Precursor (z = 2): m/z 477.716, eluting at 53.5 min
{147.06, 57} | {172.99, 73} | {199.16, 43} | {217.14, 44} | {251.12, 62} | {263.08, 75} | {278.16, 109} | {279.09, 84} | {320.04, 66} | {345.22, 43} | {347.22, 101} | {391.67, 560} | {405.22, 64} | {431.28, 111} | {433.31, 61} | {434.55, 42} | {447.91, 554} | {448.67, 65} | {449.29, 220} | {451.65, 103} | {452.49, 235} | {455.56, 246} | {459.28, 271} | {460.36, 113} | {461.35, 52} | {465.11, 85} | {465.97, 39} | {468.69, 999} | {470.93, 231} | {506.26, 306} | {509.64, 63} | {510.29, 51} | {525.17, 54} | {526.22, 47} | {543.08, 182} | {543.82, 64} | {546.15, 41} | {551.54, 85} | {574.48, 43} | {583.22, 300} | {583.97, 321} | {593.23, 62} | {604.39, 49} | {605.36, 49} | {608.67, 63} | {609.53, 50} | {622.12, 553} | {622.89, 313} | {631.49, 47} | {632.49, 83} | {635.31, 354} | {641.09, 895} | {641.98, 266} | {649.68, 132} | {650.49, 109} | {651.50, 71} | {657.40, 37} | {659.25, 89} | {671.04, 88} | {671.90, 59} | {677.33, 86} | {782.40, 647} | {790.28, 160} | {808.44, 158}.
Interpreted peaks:
y1 147.06
y2 278.16
y4 506.26
y5 635.31
y6 782.40
y6++ 391.67
b2 172.99
b3 320.04
b6 677.33
b7 808.44
b5-H2O 546.15
b6-H2O 659.25
b7-H2O 790.28
y7++ or b4 449.29
prec-H2O++ 468.69
Match: GDFEDIMK
Probability correct: 0.99
Share of listed intensity explained: 36% | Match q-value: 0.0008 | Source protein: Oxidoreductase (CD630_16230, Q186H7) | Residues: 832-839 | Protein's organism: Clostridioides difficile | Neutral mass: 953.417 Da | Order not fixed by the main ion series: G1-D2, D5-I6

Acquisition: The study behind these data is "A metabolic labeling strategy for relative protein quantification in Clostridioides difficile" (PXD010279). Taxonomy: Clostridioides difficile 630. Recorded for this sample: strain: 630Δerm; material: cells; extract: cytosolic protein fraction; medium: brain heart infusion (BHI) complex medium; time: late exponential phase; internal standard: 15N-labelled cells grown on 15N-CDCM. Digestion: trypsin. The instrument was LTQ Orbitrap Velos, and the fragmentation method was CID. Expect fragment mass errors of up to 0.5 m/z.